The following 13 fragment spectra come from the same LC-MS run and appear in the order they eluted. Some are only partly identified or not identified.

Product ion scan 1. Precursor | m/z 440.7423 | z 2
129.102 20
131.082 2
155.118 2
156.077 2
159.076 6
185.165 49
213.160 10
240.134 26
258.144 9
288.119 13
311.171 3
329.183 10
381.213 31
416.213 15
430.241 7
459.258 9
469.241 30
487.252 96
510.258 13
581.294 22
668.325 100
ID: not identified
Observed mass: 879.470 Da

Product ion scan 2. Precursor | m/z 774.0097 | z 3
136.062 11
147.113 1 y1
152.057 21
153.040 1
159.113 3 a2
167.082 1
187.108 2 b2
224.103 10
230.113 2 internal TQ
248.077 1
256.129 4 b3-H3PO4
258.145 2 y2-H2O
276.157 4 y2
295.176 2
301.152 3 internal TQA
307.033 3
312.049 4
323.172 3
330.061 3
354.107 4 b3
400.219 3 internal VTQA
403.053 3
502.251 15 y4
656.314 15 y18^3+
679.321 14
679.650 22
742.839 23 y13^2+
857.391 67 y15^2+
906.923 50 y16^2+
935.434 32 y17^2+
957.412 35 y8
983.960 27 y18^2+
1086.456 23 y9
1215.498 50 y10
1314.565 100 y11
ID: SVS[+79.9663]PGVTQAVVEEHC[+57.0215]ASPEEK, 95%
Precursor mass error: -0.7 ppm
Matched intensity: 82%
Cleavages seen: 13 of 20
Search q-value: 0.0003
Organism: Mus musculus
Observed mass: 2319.007 Da

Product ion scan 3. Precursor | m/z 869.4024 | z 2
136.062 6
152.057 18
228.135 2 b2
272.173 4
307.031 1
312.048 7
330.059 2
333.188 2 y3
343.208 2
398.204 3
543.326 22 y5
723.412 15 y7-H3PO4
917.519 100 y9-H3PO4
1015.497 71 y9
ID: VQGT[+79.9663]GVTPPPT[+79.9663]PLGTR, 55%; or VQGTGVT[+79.9663]PPPT[+79.9663]PLGTR, 35%
Organism: Mus musculus
Observed mass: 1736.790 Da

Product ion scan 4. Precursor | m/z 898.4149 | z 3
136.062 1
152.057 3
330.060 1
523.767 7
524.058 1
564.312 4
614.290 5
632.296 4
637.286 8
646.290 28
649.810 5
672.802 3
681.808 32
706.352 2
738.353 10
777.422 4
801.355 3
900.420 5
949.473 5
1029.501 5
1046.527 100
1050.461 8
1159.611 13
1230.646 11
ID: unassigned
Observed mass: 2692.223 Da

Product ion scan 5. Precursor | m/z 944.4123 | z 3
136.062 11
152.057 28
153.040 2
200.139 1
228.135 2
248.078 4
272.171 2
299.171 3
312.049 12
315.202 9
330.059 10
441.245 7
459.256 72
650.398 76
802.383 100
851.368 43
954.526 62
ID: no reliable match
Observed mass: 2830.215 Da

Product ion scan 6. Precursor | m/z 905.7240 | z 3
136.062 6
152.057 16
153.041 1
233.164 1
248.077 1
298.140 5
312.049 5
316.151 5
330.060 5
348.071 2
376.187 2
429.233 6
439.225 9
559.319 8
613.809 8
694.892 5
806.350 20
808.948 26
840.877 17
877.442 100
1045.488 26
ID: unknown
Observed mass: 2714.150 Da

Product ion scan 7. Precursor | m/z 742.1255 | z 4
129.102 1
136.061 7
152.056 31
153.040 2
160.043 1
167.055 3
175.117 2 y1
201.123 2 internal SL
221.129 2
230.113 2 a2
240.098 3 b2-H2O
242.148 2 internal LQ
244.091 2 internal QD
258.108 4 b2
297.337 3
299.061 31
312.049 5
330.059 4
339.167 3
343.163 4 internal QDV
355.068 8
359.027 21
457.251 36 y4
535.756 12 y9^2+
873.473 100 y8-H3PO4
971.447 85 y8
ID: QEQSKPASSLIGAEILQDVPIHS[+79.9663]PANR, 60%; or other, 40%
Observed mass: 2964.473 Da

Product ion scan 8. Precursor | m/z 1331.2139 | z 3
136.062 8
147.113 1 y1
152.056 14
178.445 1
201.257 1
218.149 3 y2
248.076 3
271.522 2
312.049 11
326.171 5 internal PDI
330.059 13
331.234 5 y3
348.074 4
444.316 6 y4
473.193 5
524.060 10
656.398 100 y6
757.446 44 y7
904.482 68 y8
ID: IDEPNT[+79.9663]PYHNMIGDDEDAYSDSEGNEVM[+15.9949]TPDILAK, 25%; or IDEPNTPYHNMIGDDEDAYSDS[+79.9663]EGNEVM[+15.9949]TPDILAK, 10%; or IDEPNTPYHNMIGDDEDAYS[+79.9663]DSEGNEVM[+15.9949]TPDILAK, 10%; or IDEPNT[+79.9663]PYHNM[+15.9949]IGDDEDAYSDSEGNEVMTPDILAK, 10%; or other, 45%
Observed mass: 3990.620 Da

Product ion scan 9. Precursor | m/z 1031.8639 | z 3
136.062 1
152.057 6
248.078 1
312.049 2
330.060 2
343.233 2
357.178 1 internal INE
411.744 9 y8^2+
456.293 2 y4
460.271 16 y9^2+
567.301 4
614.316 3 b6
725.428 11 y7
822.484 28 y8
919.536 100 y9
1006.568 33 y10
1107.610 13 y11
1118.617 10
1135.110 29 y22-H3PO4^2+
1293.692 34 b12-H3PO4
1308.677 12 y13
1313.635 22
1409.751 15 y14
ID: LSGINEIPRPFS[+79.9663]PPVTSNTSPPPTAPLAR, 85%; or other, 15%
Precursor mass error: +0.1 ppm
Matched intensity: 86%
Cleavages seen: 9 of 28
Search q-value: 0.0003
Organism: Mus musculus
Observed mass: 3092.570 Da

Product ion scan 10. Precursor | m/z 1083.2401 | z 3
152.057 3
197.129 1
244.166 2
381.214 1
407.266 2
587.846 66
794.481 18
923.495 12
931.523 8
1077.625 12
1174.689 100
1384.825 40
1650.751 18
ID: unknown
Observed mass: 3246.698 Da

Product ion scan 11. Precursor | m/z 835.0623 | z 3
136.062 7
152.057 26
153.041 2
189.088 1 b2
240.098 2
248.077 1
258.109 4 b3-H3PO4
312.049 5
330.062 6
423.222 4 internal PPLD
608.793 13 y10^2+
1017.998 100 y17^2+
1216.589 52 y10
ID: TSS[+79.9663]LPPLDWPLPTHFGQC[+57.0215]ELK, 50%; or TS[+79.9663]SLPPLDWPLPTHFGQC[+57.0215]ELK, 5%; or other, 45%
Observed mass: 2502.165 Da

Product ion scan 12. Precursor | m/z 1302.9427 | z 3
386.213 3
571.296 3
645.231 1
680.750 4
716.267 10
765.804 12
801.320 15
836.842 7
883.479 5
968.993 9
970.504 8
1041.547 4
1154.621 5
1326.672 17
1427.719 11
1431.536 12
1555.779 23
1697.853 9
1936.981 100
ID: none found
Observed mass: 3905.806 Da

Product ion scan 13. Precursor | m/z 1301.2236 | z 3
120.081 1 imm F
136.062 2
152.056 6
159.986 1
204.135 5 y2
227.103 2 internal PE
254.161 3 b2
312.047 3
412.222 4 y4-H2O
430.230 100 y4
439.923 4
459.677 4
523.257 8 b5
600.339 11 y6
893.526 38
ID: RPPGDVLETFNFLENADDS[+79.9663]DEEENDMIEGIPEGK, 45%; or RPPGDVLET[+79.9663]FNFLENADDSDEEENDMIEGIPEGK, 15%; or other, 40%
Observed mass: 3900.649 Da

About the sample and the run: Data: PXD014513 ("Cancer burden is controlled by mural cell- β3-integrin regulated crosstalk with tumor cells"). The sample under study is from Mus musculus. The study asks how beta3-integrin on mural cells (pericytes) controls paracrine crosstalk with tumor cells. Phosphoproteomes were compared between wild-type and beta3-integrin-null pericytes, and between B16F0 melanoma cells treated for 24 hours with conditioned medium from wild-type or beta3-integrin-null pericytes. Digestion was done with trypsin. Recorded on Q Exactive Plus.